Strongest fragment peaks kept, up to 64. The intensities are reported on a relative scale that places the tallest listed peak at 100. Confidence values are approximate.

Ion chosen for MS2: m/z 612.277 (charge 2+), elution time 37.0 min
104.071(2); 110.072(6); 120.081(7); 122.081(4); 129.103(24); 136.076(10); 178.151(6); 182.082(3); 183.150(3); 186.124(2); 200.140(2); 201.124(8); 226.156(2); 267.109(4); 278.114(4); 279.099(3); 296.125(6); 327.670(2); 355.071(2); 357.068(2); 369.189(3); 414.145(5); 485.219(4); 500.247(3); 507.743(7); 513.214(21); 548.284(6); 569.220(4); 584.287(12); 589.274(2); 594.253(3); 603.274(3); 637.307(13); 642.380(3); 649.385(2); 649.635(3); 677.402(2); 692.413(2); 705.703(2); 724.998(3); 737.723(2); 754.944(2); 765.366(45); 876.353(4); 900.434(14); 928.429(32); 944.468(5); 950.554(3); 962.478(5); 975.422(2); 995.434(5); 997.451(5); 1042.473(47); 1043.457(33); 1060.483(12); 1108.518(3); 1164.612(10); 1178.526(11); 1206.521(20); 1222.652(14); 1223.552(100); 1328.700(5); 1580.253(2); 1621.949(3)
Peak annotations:
182.082: y1+ +Y
296.125: y2+ +N
995.434: y7+
1108.518: y8+ +L
500.247: b4+
637.307: b5+ +H
765.366: b6+ +Q
928.429: b7+ +Y
1042.473: b8+ +N
278.114: y2-H2O+
279.099: y2-NH3+
201.124: a2+
900.434: a7+
603.274: precursor-H2O++
1223.552: precursor+
110.072: imm. H
136.076: imm. Y
First choice: DLDRHQYNY
Assignment confidence: 99%
Elemental formula: C53H74N16O18; Share of listed intensity explained: 52%; Order not shown by the fragments: D3-R4

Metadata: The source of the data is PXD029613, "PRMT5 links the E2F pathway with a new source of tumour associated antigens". Source species: Homo sapiens. Conditions of this sample: strain: HCT116; material: colon cancer cells. The spectra come from peptides that were not subjected to protease digestion. Measurements were performed with Orbitrap Fusion Lumos as the instrument.